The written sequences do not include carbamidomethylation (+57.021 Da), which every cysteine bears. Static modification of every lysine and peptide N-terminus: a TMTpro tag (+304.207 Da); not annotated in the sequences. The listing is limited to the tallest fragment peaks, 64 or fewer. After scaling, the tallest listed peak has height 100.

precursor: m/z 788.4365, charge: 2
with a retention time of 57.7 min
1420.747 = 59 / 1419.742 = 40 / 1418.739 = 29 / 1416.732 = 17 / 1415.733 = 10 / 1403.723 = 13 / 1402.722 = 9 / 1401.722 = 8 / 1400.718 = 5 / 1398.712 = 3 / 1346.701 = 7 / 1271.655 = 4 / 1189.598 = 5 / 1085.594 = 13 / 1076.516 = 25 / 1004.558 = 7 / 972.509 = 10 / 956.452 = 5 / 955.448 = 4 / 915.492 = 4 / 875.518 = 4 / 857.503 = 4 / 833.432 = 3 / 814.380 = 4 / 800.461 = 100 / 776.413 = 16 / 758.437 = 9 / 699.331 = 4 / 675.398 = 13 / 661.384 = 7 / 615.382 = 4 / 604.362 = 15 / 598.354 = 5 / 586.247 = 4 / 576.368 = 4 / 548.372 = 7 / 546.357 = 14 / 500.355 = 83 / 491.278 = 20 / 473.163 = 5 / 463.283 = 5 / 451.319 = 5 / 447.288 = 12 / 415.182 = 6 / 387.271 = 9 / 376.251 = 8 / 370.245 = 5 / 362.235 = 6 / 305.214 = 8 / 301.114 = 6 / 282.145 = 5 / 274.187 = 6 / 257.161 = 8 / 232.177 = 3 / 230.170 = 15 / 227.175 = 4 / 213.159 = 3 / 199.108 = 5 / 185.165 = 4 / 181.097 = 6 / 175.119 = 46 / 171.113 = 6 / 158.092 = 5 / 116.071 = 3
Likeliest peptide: GEIGDGQDILVR - almost certain, 99%
Mods: only the fixed ones; Precursor error: -0.3 ppm; Bonds covered: 11 of 11; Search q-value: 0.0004; Observed mass: 1574.858 Da
Marked peaks:
175.119 → y(1)
274.187 → y(2)
387.271 → y(3)
500.355 → y(4)
615.382 → y(5)
800.461 → y(7)
915.492 → y(8)
972.509 → y(9)
1085.594 → y(10)
362.235 → b(1)
491.278 → b(2)
604.362 → b(3)
661.384 → b(4)
776.413 → b(5)
833.432 → b(6)
1076.516 → b(8)
1189.598 → b(9)
158.092 → y(1)-NH3
257.161 → y(2)-NH3
370.245 → y(3)-NH3
598.354 → y(5)-NH3
463.283 → a(2)
576.368 → a(3)
171.113 → internal-IG
185.165 → internal-LV-CO
213.159 → internal-LV
227.175 → internal-IL
301.114 → internal-DGQ
415.182 → internal-EIGD
305.214 → cleaved tag

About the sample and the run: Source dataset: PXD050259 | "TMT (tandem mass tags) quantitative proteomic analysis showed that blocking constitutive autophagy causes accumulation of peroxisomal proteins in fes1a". The analysed material came from Arabidopsis thaliana. Experimental condition: material: seedlings; medium: MS solid medium. The sample was digested using trypsin. Run on Q Exactive HF, fragmented with HCD.